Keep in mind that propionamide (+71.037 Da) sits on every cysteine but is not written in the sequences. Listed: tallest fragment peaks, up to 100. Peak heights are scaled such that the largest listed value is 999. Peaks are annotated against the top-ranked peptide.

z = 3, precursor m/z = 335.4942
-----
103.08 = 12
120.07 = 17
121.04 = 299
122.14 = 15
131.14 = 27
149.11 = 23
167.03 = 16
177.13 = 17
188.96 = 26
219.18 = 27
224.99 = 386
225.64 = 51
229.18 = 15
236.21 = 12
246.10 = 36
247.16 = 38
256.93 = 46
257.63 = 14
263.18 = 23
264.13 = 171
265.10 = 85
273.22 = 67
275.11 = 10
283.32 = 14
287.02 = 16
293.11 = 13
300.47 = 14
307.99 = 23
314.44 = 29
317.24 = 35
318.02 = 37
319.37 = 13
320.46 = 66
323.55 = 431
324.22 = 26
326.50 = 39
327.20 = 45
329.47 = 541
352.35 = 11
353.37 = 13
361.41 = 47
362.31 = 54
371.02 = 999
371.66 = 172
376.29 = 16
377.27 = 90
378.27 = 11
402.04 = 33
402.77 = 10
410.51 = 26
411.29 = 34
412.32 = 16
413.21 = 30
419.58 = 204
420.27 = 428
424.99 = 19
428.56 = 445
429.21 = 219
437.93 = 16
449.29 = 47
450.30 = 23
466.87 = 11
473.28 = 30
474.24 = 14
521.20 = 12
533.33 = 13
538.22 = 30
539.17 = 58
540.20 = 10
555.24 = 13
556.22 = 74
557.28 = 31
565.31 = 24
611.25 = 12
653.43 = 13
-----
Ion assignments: nothing assigned
Putative peptide: not identified
Neutral mass: 1003.461 Da

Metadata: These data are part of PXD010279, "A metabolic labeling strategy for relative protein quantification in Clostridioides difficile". The analysed material came from Clostridioides difficile 630. The sample: strain: 630Δerm; material: cells; extract: cytosolic protein fraction; medium: brain heart infusion (BHI) complex medium; time: late exponential phase; internal standard: 15N-labelled cells grown on 15N-CDCM. Proteolytic enzyme: trypsin. Spectra were acquired by CID fragmentation; the instrument was LTQ Orbitrap Velos. The fragment scans are low resolution (about ±0.5 m/z).